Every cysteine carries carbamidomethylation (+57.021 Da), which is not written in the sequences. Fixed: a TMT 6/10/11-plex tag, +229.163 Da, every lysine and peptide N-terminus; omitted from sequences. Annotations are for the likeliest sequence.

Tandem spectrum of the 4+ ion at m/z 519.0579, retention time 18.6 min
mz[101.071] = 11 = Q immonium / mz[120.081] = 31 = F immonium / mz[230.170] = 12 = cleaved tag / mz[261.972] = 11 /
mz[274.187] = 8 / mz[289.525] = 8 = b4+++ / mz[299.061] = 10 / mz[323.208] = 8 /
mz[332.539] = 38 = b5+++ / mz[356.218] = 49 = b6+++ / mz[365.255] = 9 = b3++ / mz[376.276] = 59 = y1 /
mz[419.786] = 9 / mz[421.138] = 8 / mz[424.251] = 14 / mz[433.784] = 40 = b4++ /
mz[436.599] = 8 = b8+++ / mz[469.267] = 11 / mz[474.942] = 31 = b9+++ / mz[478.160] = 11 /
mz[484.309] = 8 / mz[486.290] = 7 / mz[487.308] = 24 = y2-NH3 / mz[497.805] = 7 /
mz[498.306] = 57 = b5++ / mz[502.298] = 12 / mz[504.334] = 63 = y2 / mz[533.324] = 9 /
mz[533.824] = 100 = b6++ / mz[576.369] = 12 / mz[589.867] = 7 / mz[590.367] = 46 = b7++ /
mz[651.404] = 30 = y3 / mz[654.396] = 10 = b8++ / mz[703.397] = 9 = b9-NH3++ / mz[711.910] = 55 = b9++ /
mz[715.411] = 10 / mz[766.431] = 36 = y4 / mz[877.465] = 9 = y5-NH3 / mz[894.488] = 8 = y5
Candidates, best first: {"KAAHEALQDFQK": 0.99}
PTMs: only the fixed ones
Chemical formula: C85[13C]12H156N21[15N]3O25
Monoisotopic mass: 2072.1987 Da
Matched intensity: 82%
Protein: Dynein axonemal heavy chain 8 (DNAH8, Q96JB1)
Protein positions: 998-1009
Species: Homo sapiens

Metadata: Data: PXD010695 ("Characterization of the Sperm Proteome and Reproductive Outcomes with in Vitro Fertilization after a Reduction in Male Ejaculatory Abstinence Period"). Sample: Homo sapiens. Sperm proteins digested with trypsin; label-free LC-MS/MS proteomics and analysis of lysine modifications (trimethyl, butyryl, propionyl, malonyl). Conditions of this sample: material: sperm from semen; clinical group: normal. Proteolytic enzyme: trypsin. Instrument: Orbitrap Fusion; fragmentation: HCD.